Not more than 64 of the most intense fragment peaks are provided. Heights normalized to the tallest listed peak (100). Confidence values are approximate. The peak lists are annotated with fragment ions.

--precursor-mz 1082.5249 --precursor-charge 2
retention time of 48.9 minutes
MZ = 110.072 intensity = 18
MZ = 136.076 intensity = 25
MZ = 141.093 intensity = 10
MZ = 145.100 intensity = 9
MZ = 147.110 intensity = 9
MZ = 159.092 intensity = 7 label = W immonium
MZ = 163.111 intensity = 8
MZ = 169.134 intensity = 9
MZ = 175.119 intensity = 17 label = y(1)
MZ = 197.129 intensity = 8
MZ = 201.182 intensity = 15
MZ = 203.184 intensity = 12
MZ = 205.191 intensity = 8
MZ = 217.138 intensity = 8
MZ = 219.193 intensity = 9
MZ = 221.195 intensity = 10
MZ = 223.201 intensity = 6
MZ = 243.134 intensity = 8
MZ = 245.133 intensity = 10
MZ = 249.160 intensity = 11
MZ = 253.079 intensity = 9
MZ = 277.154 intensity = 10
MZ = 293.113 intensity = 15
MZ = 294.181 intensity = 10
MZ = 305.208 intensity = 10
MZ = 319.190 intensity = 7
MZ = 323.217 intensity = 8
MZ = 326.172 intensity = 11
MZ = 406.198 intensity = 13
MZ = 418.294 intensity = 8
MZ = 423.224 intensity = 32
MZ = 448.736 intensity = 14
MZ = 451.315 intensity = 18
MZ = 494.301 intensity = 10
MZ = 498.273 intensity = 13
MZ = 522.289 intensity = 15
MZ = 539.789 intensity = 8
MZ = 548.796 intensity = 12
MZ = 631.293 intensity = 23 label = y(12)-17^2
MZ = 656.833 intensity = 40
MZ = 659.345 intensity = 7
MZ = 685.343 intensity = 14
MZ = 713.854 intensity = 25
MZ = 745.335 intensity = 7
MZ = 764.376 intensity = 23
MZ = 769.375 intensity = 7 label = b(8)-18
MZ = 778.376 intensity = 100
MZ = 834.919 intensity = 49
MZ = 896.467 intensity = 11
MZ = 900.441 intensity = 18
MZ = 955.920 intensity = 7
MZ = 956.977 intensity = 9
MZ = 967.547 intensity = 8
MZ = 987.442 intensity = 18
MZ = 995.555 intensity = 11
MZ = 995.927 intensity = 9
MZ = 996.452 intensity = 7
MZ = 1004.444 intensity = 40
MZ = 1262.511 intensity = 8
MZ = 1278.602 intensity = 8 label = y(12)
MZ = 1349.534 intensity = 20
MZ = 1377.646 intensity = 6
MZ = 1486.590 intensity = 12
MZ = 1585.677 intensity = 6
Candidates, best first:
1. ISSELEGAVDLSWAAGSNTTR (0.60)
Neutral mass: 2163.035 Da

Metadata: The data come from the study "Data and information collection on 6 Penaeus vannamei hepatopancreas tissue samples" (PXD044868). The biological source of the sample is Penaeus vannamei. Conditions of this sample: material: hepatopancreas; treatment: white spot syndrome virus infection; time: 12 h post infection. Cleaved with trypsin. Mass spectrometer used: Q Exactive HF.